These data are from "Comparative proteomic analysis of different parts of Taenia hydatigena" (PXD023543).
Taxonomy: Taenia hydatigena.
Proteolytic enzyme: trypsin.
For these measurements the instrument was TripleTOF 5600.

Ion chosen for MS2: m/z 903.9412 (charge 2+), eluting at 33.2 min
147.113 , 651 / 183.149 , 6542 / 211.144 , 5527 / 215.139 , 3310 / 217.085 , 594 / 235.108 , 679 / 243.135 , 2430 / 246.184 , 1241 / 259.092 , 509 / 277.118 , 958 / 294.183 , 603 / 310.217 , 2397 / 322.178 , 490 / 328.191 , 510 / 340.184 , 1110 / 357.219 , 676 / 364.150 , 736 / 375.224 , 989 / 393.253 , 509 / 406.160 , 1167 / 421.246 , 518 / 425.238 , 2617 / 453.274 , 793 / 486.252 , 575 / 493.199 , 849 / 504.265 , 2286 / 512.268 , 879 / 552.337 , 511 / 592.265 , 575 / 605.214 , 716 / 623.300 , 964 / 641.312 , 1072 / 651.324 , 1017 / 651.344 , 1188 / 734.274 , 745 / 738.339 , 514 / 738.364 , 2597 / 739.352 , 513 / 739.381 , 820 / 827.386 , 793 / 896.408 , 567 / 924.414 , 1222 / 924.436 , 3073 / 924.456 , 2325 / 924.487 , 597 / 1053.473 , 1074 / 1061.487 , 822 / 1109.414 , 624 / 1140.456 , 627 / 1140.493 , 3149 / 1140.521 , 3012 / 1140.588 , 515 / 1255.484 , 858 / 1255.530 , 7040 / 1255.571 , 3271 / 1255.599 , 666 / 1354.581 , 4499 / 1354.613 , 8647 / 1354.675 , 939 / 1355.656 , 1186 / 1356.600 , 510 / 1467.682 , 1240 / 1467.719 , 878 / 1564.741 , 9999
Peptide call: IEPIVDSEWSFEEVK
Confidence: secure
Other candidates: none close
Formula: C83H123N17O28 | Error: -2.5 ppm | Measured neutral mass: 1805.868 Da | Stretches of unproven order: I1-E2
Peak assignments:
147.113	y1
183.149	int PI-CO
211.144	int PI
215.139	a2
235.108	int SF
243.135	b2
246.184	y2
259.092	int EE
277.118	int FE
322.178	b3-H2O
340.184	b3
357.219	y3-H2O
364.150	int SFE
375.224	y3
406.160	int FEE
425.238	int PIVD
453.274	b4
486.252	y4-H2O
504.265	y4
512.268	int PIVDS
552.337	b5
641.312	int PIVDSE
651.344	y5
738.364	y6
924.456	y7
1053.473	y8
1140.521	y9
1255.530	y10
1354.613	y11
1467.682	y12
1564.741	y13